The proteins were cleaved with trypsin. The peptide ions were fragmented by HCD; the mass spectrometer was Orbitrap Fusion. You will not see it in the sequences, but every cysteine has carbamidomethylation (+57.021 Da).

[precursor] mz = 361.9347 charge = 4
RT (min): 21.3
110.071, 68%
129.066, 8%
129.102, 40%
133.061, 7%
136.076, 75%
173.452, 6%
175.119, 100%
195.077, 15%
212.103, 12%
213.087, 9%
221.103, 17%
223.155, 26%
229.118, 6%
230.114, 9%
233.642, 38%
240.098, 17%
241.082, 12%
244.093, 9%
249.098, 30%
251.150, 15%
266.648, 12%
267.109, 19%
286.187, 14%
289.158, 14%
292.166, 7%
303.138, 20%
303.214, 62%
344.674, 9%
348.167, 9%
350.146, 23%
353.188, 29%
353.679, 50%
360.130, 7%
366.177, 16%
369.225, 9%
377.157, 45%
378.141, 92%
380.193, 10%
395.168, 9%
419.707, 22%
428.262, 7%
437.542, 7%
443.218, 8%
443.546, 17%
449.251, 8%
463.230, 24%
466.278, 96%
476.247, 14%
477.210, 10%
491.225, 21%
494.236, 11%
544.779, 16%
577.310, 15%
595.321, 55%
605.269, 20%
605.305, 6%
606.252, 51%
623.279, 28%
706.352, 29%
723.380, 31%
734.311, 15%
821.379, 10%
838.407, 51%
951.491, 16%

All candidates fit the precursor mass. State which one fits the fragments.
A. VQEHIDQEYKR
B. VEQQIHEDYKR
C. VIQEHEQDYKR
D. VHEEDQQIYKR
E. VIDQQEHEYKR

Selected: A, VQEHIDQEYKR.

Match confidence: 0.99
Explained peaks: 110.071: Imm-H, 136.076: Imm-Y, 175.119: y1, 223.155: internal HI-CO, 229.118: internal ID, 233.642: y3++, 244.093: internal DQ, 249.098: internal EH-H2O, 251.150: internal HI, 267.109: internal EH, 286.187: y2-NH3, 289.158: y4-H2O++, 292.166: internal YK, 303.214: y2, 353.188: y5-H2O++, 353.679: y5-NH3++, 366.177: internal HID, 377.157: internal QEH-H2O, 380.193: internal EHI, 395.168: internal QEH, 419.707: y6++, 449.251: y3-NH3, 466.278: y3, 476.247: y7++, 477.210: b4-NH3, 494.236: b4, 544.779: y8++, 577.310: y4-H2O, 595.321: y4, 706.352: y5-NH3, 723.380: y5, 821.379: y6-NH3, 838.407: y6, 951.491: y7